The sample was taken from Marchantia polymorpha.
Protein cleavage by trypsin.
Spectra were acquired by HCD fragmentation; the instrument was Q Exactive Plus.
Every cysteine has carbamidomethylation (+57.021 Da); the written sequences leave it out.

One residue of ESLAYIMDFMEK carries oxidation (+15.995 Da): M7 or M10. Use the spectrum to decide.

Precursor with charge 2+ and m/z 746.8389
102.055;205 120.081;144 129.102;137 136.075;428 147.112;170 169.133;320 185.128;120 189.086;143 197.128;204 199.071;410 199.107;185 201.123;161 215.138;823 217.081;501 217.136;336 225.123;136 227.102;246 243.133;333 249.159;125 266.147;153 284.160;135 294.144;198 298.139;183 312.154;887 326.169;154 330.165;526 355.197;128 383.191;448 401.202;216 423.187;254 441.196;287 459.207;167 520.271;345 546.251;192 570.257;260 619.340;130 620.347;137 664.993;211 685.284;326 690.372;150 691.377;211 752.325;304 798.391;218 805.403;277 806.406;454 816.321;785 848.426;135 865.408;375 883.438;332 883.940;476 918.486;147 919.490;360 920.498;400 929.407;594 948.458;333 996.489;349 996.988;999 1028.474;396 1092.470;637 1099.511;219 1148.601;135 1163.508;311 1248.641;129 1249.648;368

M10 is the modified position, so the peptide reads ESLAYIMDFM(ox)EK. The signal assigned to y3 at 423.187, y4 at 570.257 and y5 at 685.284 is compatible with M10 and not with M7.

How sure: 0.99
Fragment matches:
m/z 312.154: b3-18
m/z 816.321: y6
m/z 1092.470: y8
m/z 929.407: y7
m/z 330.165: b3
m/z 217.081: b2
m/z 383.191: b4-18
m/z 136.075: imm Y
m/z 199.071: b2-18
m/z 1028.474: y8-64
m/z 865.408: y7-64
m/z 685.284: y5
m/z 1163.508: y9
m/z 752.325: y6-64
m/z 570.257: y4
m/z 423.187: y3
m/z 1099.511: y9-64
m/z 401.202: b4
m/z 102.055: a1
m/z 546.251: b5-18
m/z 147.112: y1
m/z 120.081: imm F
m/z 189.086: a2
m/z 129.102: y1-18